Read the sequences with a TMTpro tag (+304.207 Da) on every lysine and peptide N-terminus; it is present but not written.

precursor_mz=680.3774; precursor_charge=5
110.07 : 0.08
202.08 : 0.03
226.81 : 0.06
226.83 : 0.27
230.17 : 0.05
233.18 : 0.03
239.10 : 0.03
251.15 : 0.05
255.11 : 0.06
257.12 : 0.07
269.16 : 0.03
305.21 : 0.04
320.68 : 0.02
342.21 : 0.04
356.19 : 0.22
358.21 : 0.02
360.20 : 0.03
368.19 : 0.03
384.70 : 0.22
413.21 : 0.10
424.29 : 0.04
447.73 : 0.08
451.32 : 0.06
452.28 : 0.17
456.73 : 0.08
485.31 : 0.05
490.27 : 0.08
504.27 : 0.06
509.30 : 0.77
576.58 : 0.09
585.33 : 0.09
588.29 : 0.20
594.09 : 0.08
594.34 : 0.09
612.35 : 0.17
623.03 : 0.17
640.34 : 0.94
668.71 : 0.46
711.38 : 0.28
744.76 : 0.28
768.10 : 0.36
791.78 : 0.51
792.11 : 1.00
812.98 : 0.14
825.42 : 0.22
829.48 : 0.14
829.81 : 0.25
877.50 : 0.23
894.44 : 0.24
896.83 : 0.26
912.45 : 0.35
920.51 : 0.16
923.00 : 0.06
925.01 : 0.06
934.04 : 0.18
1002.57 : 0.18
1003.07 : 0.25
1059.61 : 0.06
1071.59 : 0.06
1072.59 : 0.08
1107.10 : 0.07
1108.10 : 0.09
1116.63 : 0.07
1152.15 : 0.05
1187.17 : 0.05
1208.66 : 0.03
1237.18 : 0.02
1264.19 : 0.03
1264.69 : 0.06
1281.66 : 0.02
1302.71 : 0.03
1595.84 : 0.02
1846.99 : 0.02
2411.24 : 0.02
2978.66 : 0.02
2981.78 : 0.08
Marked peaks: 360.20 y3 | 588.29 y5 | 812.98 y9++ | 877.50 y10++ | 585.33 y10+++ | 934.04 y11++ | 623.03 y11+++ | 1002.57 y12++ | 668.71 y12+++ | 768.10 y15+++ | 1187.17 y16++ | 791.78 y16+++ | 829.48 y17+++ | 452.28 b1 | 509.30 b2 | 640.34 b3 | 711.38 b4 | 825.42 b6 | 912.45 b7 | 1281.66 b11 | 894.44 b7-H2O | 424.29 a1 | 612.35 a3 | 202.08 internal GGS | 251.15 internal IH | 257.12 internal AAN | 110.07 Imm-H | 305.21 tag ion | 792.11 y16+++ M+1 | 829.81 y17+++ M+1 | 1003.07 y12++ M+1
Match: FGMAGGSIAANIHLEGDKKPMQGR
Confidence: near certain
Precursor mass error: -2.2 ppm
Share of listed intensity explained: 69%
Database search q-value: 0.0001

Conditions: The protease used was trypsin. Instrument | Orbitrap Fusion Lumos.